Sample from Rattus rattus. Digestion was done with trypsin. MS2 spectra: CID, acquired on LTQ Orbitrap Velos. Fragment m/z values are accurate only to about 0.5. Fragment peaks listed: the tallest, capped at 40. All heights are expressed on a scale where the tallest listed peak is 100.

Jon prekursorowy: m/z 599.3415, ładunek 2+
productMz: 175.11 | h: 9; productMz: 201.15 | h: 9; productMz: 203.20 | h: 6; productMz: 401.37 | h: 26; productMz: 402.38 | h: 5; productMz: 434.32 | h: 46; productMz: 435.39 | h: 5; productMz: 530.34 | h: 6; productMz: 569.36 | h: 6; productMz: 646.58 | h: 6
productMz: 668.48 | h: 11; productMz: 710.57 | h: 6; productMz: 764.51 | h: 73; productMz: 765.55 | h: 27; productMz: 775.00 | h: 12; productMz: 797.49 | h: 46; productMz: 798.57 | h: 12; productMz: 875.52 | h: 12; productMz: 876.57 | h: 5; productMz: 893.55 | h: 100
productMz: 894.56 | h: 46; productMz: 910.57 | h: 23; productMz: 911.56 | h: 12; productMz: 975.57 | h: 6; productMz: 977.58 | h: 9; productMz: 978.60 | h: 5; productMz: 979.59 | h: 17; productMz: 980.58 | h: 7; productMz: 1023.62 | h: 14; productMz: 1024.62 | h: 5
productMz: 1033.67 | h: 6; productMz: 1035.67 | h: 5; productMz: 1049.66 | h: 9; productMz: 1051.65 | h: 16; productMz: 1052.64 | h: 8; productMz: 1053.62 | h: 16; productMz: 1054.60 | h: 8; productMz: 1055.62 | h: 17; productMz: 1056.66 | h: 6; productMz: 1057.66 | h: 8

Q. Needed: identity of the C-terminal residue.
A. Residue: arginine (R).

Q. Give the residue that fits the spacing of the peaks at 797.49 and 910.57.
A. The spacing comes out at 113.08. That corresponds to leucine or isoleucine (L/I), residue mass 113.08.

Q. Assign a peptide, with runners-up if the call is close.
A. (itraq8)-EYAEIIR (strong, 95%)

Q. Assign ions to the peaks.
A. 175.11 y1, 401.37 y3, 402.38 y3 isotope, 434.32 b1, 435.39 b1 isotope, 530.34 y4, 569.36 a2, 668.48 b3, 764.51 y6, 765.55 y6 isotope, 797.49 b4, 798.57 b4 isotope, 910.57 b5, 911.56 b5 isotope, 1023.62 b6, 1024.62 b6 isotope

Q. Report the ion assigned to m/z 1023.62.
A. m/z 1023.62 is due to b6, that is, the first 6 residues (EYAEII), charge 1+.

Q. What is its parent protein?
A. E2 ubiquitin-conjugating enzyme (Ube2r2, B2RZ96, Rattus norvegicus), residues 160 to 166.